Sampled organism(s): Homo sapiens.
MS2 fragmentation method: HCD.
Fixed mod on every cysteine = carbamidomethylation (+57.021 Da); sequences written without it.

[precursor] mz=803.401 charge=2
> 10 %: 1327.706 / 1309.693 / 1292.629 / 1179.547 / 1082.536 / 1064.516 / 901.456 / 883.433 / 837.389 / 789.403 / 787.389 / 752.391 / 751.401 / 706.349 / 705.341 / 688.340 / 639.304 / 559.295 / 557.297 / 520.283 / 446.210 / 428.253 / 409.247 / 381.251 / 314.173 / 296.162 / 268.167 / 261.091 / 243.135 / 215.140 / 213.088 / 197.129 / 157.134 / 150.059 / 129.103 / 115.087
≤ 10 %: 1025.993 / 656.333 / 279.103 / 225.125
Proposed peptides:
1. ELAIDNIMGEKIEM [almost certain]
Formula: C68H116N16O24S2
Calculated mass: 1604.7790 Da
Residues whose order the peaks leave open: E1-L2, G9-E10, K11-I12
What each peak is: 243.135 b2; 215.140 a2; 261.091 y2-H2O; 837.389 y7; 706.349 y6; 520.283 y4; 751.401 b7-H2O; 1179.547 y10; 314.173 b3; 752.391 b7-NH3; 688.340 y6-H2O; 1327.706 b12; 150.059 y1; 296.162 b3-H2O; 1064.516 y9; 639.304 b6-NH3; 409.247 b4-H2O; 1309.693 b12-H2O; 1292.629 y11; 446.210 int MGEK; 428.253 int GEKI; 883.433 b8-NH3; 225.125 b2-H2O; 656.333 b6; 279.103 y2